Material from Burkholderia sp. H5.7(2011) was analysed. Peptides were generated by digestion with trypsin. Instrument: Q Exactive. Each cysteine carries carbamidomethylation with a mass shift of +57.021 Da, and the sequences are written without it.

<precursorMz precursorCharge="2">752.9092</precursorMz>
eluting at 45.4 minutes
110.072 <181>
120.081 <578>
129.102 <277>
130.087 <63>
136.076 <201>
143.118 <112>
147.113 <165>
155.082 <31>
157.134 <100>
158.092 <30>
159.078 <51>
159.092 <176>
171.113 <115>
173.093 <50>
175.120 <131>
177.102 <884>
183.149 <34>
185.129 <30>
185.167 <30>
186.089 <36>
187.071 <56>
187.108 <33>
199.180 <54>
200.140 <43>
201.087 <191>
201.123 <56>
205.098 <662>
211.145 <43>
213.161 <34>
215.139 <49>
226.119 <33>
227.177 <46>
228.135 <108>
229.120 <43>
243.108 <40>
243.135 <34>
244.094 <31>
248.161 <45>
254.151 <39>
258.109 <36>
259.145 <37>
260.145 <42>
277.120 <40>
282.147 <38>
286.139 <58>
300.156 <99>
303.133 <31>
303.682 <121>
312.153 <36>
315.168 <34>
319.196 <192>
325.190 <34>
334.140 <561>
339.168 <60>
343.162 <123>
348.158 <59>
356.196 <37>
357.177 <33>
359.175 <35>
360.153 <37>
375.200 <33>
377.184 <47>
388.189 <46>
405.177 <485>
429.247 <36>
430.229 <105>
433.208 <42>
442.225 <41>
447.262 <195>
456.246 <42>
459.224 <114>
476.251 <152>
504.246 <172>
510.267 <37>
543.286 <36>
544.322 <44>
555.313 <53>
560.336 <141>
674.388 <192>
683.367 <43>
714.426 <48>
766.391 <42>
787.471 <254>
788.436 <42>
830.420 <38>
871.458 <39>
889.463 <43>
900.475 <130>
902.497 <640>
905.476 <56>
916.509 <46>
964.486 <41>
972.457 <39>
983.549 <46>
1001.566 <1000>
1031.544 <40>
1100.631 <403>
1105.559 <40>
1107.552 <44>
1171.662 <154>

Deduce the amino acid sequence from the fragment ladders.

From precursor m/z 752.9092 and charge 2+, the neutral mass comes to 1503.804 Da.

y ladder from the C-terminus, baseline water + proton = 19.018:
y1 147.113: +128.095 = K
y2 248.161: +101.048 = T
y3 319.196: +71.035 = A
y4 447.262: +128.066 = Q
y5 560.336: +113.074 = L/I
y6 674.388: +114.052 = N
y7 787.471: +113.083 = L/I
y8 902.497: +115.026 = D
y9 1001.566: +99.069 = V
y10 1100.631: +99.065 = V
y11 1171.662: +71.031 = A
From the last y ion to the intact peptide (MH+): 333.15 = a gap that may be F + W (this step gives no order)

Reading the b ions from the N-terminus, with a proton (1.007) as the start:
b2 205.098: +204.091 = a gap that may be F + G (this step gives no order)
b3 334.140: +129.042 = E
b4 405.177: +71.037 = A
b5 504.246: +99.069 = V

The steps fix <204.091>EAVVDLNLQATK, where a mass stands for residues that they leave open. Read L as L or I.

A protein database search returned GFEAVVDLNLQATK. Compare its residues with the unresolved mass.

GF weighs 204.090, for the gap of 204.091.
The peptide's calculated mass is 1503.793 Da.

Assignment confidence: 0.99
Peak identities:
* 147.113 = y1 +K
* 248.161 = y2 +T
* 319.196 = y3 +A
* 447.262 = y4 +Q
* 560.336 = y5 +L
* 674.388 = y6 +N
* 787.471 = y7 +L
* 902.497 = y8 +D
* 1001.566 = y9 +V
* 1100.631 = y10 +V
* 1171.662 = y11 +A
* 205.098 = b2 +GF
* 334.140 = b3 +E
* 405.177 = b4 +A
* 504.246 = b5 +V
* 129.102 = y1-H2O
* 130.087 = y1-NH3
* 429.247 = y4-H2O
* 430.229 = y4-NH3
* 983.549 = y9-H2O
* 177.102 = a2
* 377.184 = a4
* 476.251 = a5
* 143.118 = int. AV-CO
* 155.082 = int. AT-H2O
* 171.113 = int. AV
* 173.093 = int. AT
* 200.140 = int. LN-CO
* 201.087 = int. EA
* 201.123 = int. DL-CO
* 228.135 = int. LN
* 229.120 = int. DL
* 277.120 = int. FE
* 282.147 = int. EAV-H2O
* 300.156 = int. EAV
* 343.162 = int. DLN
* 348.158 = int. FEA
* 356.196 = int. NLQ
* 456.246 = int. DLNL
* 120.081 = imm(F)